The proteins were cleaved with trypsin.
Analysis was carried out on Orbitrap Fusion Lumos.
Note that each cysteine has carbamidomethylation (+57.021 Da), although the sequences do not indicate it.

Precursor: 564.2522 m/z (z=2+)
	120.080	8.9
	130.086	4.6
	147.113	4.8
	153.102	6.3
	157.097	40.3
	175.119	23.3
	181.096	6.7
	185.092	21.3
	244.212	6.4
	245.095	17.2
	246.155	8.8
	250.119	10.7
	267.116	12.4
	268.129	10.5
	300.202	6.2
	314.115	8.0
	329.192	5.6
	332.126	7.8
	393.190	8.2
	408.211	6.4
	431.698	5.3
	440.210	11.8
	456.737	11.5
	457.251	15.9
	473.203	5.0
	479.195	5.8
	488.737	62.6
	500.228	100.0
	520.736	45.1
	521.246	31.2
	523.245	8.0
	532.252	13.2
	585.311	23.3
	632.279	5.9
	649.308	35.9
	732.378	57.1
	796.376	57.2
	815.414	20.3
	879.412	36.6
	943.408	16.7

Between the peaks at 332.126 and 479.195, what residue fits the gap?
Taking the difference yields 147.069, in agreement with phenylalanine (F), residue mass 147.068.

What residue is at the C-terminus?
Arginine, written R.

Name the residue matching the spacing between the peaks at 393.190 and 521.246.
Observed difference: 128.056. Matching residue: glutamine (Q). Residue mass: 128.059.

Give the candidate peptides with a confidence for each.
- SPM[+15.9949]FQQM[+15.9949]AR (confidence 99%)

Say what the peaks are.
175.119 y1; 246.155 y2; 393.190 y3; 521.246 y4; 649.308 y5; 796.376 y6; 943.408 y7; 520.736 y8 2+; 185.092 b2; 332.126 b3; 479.195 b4; 329.192 y3-CH4SO; 457.251 y4-CH4SO; 585.311 y5-CH4SO; 632.279 y5-NH3; 732.378 y6-CH4SO; 879.412 y7-CH4SO; 488.737 y8-CH4SO 2+; 268.129 b3-CH4SO; 314.115 b3-H2O; 157.097 a2; 532.252 parent-CH4SO 2+; 245.095 int. PM[+15.9949]; 120.080 F immonium